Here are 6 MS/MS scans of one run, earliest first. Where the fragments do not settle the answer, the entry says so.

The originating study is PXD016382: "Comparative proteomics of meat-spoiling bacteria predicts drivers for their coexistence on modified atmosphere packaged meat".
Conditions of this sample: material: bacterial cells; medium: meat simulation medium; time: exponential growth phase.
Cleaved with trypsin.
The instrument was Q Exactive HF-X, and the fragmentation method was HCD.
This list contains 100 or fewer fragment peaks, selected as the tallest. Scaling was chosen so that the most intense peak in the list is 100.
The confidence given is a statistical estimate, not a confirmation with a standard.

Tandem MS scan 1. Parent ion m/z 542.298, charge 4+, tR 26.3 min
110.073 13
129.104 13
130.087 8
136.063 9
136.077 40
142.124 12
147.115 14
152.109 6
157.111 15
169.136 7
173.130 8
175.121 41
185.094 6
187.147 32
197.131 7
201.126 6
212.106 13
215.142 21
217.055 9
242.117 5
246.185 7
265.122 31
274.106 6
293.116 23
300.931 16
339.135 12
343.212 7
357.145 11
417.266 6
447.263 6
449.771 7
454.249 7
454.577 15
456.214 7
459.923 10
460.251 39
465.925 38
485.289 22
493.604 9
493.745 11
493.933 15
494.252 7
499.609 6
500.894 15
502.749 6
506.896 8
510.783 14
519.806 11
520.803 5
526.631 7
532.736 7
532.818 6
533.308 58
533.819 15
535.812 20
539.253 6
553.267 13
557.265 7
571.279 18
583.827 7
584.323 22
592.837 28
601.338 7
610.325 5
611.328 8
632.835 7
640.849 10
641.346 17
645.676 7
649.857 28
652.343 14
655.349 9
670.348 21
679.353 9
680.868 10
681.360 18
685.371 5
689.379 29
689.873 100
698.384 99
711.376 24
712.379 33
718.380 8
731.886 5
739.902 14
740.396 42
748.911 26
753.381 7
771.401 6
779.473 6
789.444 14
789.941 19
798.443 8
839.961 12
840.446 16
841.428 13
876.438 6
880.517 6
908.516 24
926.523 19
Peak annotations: {"y1 +R": 175.121, "y3 +PA": 343.212, "y8 2+": 449.771, "y9 2+ +A": 485.289, "y10 2+ +T": 535.812, "y11 2+ +N": 592.837, "y12 2+ +N": 649.857, "y13 2+ +P": 698.384, "y13 3+": 465.925, "y14 2+ +T": 748.911, "y14 3+": 499.609, "y15 2+ +V": 798.443, "y16 2+ +T[Dehydrated]": 839.961, "b2 +LT": 215.142, "b6": 571.279, "b7 +V": 670.348, "b8 +T": 771.401, "y1-H2O": 157.111, "y8-H2O": 880.517, "y11-H2O 2+": 583.827, "y11-NH3 2+": 584.323, "y12-H2O 2+": 640.849, "y12-NH3 2+": 641.346, "y13-H2O 2+": 689.379, "y13-NH3 2+": 689.873, "y14-H2O 2+": 739.902, "y14-NH3 2+": 740.396, "y15-H2O 2+": 789.444, "b2-H2O": 197.131, "b6-H2O": 553.267, "b7-H2O": 652.343, "b8-H2O": 753.381, "a2": 187.147, "int(VT-CO)": 173.130, "int(TT[Dehydrated])": 185.094, "int(VT)": 201.126, "int(PN)": 212.106, "int(GTT[Dehydrated])": 242.117, "int(TDG)": 274.106, "int(DGTT[Dehydrated])": 357.145, "y15-H2O 2+ 13C": 789.941}
Matches:
1. LTDGTT[Dehydrated]VTPNNTASRPSKPAR [0.55]
2. LTD[Dehydrated]GTTVTPNNTASRPSKPAR [0.10]
3. LTDGT[Dehydrated]TVTPNNTASRPSKPAR [0.10]
4. LTDGTTVT[Dehydrated]PNNTASRPSKPAR [0.10]
The peaks do not settle the modification site.
Taxon: Leuconostoc gasicomitatum

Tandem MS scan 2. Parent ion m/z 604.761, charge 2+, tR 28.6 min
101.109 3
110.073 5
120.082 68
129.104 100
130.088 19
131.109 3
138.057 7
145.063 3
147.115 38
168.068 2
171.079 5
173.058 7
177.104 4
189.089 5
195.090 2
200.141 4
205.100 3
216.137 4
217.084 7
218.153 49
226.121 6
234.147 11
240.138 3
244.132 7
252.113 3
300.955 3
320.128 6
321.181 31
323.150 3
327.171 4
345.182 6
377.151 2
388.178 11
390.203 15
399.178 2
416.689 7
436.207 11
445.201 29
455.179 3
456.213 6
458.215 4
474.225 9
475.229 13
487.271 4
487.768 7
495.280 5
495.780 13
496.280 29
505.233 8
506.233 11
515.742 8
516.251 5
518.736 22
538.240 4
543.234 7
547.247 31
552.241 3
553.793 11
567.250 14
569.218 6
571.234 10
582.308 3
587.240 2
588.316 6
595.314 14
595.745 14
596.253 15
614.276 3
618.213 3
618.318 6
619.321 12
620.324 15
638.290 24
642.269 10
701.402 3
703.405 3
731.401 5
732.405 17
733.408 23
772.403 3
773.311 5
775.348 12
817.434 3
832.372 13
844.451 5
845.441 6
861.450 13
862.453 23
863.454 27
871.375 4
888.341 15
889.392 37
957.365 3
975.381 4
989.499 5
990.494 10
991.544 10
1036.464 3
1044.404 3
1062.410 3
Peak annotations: {"y1 +K": 147.115, "y2 +S": 234.147, "y3 +S": 321.181, "y4 +D": 436.207, "y5 +M": 567.250, "y6 +A": 638.290, "y7 +H": 775.348, "y7 2+": 388.178, "y8 +G": 832.372, "y8 2+": 416.689, "y9 +G": 889.392, "y9 2+": 445.201, "y10 +F": 1036.464, "y10 2+": 518.736, "y11 2+ +G": 547.247, "b2 +N[Deamidated]G": 173.058, "b3 +F": 320.128, "b4 +G": 377.151, "b6 +GH": 571.234, "b7 +A": 642.269, "b8 +M": 773.311, "b9 +D": 888.341, "b10 +S": 975.381, "b11 +S": 1062.410, "y1-H2O": 129.104, "y1-NH3": 130.088, "y2-H2O": 216.137, "y9-H2O": 871.375, "y11-H2O 2+": 538.240, "b10-H2O": 957.365, "b11-H2O": 1044.404, "a2": 145.063, "a6": 543.234, "a7": 614.276, "p-NH3 2+": 596.253, "int(GF-CO)": 177.104, "int(GH)": 195.090, "int(GF)": 205.100, "int(GGH)": 252.113, "int(GGHA)": 323.150, "int(HAMD)": 455.179, "immonium K": 101.109, "immonium H": 110.073, "immonium F": 120.082}
Matches:
1. N[Deamidated]GFGGHAMDSSK [0.99]
Modifications: deamidation on N1; Chemical formula: C49H73N15O19S; Theoretical neutral mass: 1207.4928 Da; Taxon: Leuconostoc gelidum; Stretches of unproven order: none

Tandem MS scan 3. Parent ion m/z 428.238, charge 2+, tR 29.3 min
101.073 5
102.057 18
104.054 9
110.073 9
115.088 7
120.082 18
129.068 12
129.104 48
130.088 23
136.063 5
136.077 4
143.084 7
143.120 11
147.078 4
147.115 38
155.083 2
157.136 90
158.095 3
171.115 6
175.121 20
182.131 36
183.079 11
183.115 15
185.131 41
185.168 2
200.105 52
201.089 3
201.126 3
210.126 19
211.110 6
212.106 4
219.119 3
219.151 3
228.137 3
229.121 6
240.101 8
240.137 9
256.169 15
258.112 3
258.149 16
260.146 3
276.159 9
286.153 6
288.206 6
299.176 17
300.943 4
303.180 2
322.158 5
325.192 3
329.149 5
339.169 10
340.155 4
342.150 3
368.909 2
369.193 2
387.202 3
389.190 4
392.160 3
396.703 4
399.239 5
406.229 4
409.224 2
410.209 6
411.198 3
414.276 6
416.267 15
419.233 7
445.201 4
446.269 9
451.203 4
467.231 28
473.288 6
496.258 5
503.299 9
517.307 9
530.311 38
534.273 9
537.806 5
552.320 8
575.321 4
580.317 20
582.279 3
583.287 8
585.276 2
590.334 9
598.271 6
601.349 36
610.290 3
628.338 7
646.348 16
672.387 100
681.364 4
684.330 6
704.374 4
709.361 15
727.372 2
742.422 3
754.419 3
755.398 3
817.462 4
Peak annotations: {"y1 +K": 147.115, "y2 +E": 276.159, "y5 +IAG": 517.307, "y6 +E[Dehydrated]": 628.338, "b2 +QV": 228.137, "b3 +E[Dehydrated]": 339.169, "b6 +IAG": 580.317, "b7 +E": 709.361, "y1-H2O": 129.104, "y1-NH3": 130.088, "y2-H2O": 258.149, "b2-H2O": 210.126, "b2-NH3": 211.110, "a1": 101.073, "a6": 552.320, "a7": 681.364, "p-H2O 2+": 419.233, "immonium E": 102.057}
Matches:
1. QVE[Dehydrated]IAGEK [0.50]
2. QVEIAGE[Dehydrated]K [0.35]
The peaks do not settle the modification site.
Taxon: Carnobacterium maltaromaticum

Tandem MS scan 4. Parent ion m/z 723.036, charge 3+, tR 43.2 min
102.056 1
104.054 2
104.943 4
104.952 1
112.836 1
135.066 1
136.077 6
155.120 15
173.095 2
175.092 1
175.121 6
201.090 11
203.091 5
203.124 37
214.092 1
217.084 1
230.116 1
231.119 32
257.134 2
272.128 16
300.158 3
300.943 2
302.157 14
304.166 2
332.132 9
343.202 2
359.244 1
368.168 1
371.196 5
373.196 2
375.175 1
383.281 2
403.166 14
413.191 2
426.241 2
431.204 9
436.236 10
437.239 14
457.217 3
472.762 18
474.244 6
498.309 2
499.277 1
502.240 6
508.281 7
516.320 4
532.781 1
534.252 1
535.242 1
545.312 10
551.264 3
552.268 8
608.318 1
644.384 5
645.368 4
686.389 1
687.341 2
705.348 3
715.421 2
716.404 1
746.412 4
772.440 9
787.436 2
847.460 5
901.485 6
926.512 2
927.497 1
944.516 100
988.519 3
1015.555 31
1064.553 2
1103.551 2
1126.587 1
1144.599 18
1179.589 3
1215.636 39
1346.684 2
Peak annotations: {"y1 +R": 175.121, "y3 +AI": 359.244, "y5 +GE": 545.312, "y6 +V": 644.384, "y7 +A": 715.421, "y8 +G": 772.440, "y10 +SE": 988.519, "y11 +D": 1103.551, "b3 +RLI": 383.281, "b4 +D": 498.309, "b6 +TS": 686.389, "b7 +T": 787.436, "b8 +N": 901.485, "b9 +Y": 1064.553, "b9 2+": 532.781, "b10 +D": 1179.589, "immonium E": 102.056, "immonium Y": 136.077}
Matches:
1. RLIDTSTNYDSEGAVGEAIR [0.90]
Modifications: none; Chemical formula: C90H147N27O35; Theoretical neutral mass: 2166.0553 Da; Termini: one end was not made by the enzyme; Stretches of unproven order: R1-I3, T5-S6, S11-E12, G16-E17, A18-I19

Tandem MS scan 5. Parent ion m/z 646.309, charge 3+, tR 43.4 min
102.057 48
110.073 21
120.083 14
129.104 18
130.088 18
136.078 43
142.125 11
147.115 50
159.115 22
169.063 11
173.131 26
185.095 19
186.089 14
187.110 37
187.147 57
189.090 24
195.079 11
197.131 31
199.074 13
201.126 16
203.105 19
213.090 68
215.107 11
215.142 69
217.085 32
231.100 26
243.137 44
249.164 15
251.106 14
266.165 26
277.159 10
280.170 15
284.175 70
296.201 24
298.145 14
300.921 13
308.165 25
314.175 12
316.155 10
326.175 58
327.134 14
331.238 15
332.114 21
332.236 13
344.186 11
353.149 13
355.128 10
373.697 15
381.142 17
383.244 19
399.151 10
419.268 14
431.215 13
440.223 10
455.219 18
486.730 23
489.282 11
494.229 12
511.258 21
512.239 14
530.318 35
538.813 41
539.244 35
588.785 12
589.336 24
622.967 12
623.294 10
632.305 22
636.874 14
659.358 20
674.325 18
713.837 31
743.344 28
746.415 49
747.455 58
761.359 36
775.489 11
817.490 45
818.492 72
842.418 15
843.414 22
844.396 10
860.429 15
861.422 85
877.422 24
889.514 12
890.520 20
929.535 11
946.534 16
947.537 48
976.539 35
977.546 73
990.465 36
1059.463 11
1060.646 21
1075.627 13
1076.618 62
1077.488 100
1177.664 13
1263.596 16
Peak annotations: {"y1 +K": 147.115, "y2 +H": 284.175, "y3 +V": 383.244, "y4 +F": 530.318, "y5 +E": 659.358, "y6 2+ +S": 373.697, "y7 +D": 861.422, "y7 2+": 431.215, "y8 +E": 990.465, "y9 +S": 1077.488, "y9 2+": 539.244, "y10 2+ +V": 588.785, "y11 +S": 1263.596, "y11 2+": 632.305, "y12 2+ +Y": 713.837, "b2 +AN": 186.089, "b5 +T[Dehydrated]EI": 511.258, "b6 +Y": 674.325, "b7 +S": 761.359, "b8 +V": 860.429, "y1-H2O": 129.104, "y1-NH3": 130.088, "y2-H2O": 266.165, "y7-H2O": 843.414, "y7-NH3": 844.396, "y8-H2O 2+": 486.730, "y11-H2O 2+": 623.294, "b2-NH3": 169.063, "b4-NH3": 381.142, "b5-NH3": 494.229, "b7-H2O": 743.344, "b8-H2O": 842.418, "b10-NH3": 1059.463, "int(VSE-H2O)": 298.145, "int(T[Dehydrated]EI-H2O)": 308.165, "int(VSE)": 316.155, "int(T[Dehydrated]EI)": 326.175, "int(NT[Dehydrated]E)": 327.134, "int(SED)": 332.114, "int(NT[Dehydrated]EI)": 440.223, "immonium E": 102.057, "immonium H": 110.073, "immonium F": 120.083, "immonium Y": 136.078}
Matches:
1. ANT[Dehydrated]EIYSVSEDSEFVHK [0.60]
2. ANTE[Dehydrated]IYSVSEDSEFVHK [0.30]
The peaks do not settle the modification site.

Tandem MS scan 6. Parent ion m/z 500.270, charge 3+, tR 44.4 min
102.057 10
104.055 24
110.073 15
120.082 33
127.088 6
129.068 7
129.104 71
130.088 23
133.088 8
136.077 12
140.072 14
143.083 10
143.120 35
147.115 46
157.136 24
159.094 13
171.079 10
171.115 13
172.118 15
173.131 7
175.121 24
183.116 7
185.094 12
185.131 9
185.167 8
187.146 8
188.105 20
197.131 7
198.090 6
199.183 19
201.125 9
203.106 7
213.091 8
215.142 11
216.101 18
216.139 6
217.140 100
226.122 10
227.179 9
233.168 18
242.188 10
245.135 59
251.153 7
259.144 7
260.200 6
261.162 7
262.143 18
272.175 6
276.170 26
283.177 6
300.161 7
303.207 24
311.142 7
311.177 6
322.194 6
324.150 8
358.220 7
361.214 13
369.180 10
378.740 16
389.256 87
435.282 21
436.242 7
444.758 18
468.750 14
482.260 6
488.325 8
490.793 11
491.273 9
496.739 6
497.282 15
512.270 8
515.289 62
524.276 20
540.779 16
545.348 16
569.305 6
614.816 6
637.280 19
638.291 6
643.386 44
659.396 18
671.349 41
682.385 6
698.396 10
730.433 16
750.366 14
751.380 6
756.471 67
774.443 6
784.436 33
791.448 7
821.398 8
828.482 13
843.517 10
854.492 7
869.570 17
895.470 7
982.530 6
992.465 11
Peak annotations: {"y1 +R": 175.121, "y2 +T": 276.170, "y3 +I": 389.256, "y4 +V": 488.325, "y5 +G": 545.348, "y6 +N": 659.396, "y7 +A": 730.433, "y8 +I": 843.517, "y9 2+ +H": 490.793, "y2-NH3": 259.144, "b2-H2O": 213.091, "b5-H2O": 637.280, "b6-H2O": 750.366, "b7-H2O": 821.398, "b9-H2O": 992.465, "b9-H2O 2+": 496.739, "a1": 102.057, "a2": 203.106, "immonium H": 110.073, "immonium W": 159.094}
Matches:
1. ETTWHIANGVITR as its M+1 isotope [0.99]
Modifications: none; Chemical formula: C66H104N20O20; Theoretical neutral mass: 1496.7736 Da; Stretches of unproven order: E1-W4